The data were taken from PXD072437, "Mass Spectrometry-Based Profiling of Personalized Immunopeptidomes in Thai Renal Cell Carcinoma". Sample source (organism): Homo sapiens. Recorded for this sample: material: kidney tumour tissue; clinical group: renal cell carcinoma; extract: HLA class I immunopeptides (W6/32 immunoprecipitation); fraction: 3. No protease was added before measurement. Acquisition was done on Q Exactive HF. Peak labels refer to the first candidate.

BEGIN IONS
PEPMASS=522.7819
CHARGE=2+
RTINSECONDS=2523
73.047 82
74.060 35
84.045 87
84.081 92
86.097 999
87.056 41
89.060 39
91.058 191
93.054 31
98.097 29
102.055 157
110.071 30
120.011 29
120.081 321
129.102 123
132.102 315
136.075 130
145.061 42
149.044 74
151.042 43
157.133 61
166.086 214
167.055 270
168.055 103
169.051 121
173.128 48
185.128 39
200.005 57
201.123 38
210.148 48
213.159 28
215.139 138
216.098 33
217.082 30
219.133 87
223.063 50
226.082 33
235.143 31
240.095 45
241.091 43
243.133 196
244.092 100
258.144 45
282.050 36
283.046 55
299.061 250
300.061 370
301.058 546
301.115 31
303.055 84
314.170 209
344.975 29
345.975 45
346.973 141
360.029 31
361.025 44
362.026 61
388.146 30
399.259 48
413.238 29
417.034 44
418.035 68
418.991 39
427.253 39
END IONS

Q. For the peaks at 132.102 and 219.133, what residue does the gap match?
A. The residue mass of serine (S) is 87.032, which matches the gap of 87.031.

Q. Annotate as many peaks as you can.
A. 84.045 is E-H2O immonium, 86.097 is L/I immonium, 87.056 is N immonium, 102.055 is E immonium, 132.102 is y1, 201.123 is y2-H2O, 215.139 is a2, 219.133 is y2, 243.133 is b2, 258.144 is y3-H2O, 301.115 is int(NEG), 314.170 is b3, 388.146 is int(NEGS), 399.259 is a4, 413.238 is int(EALV), 427.253 is b4

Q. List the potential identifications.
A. LEALVNEGSL
Match probability: 98%

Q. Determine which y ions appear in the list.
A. y1 and y2.

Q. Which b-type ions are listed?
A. b2, b3 and b4.

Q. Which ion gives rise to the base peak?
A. m/z 86.097 is due to L/I immonium, that is, the immonium ion of leucine or isoleucine.

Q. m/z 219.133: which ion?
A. The ion y2 accounts for m/z 219.133: the last 2 residues (SL), charge 1+.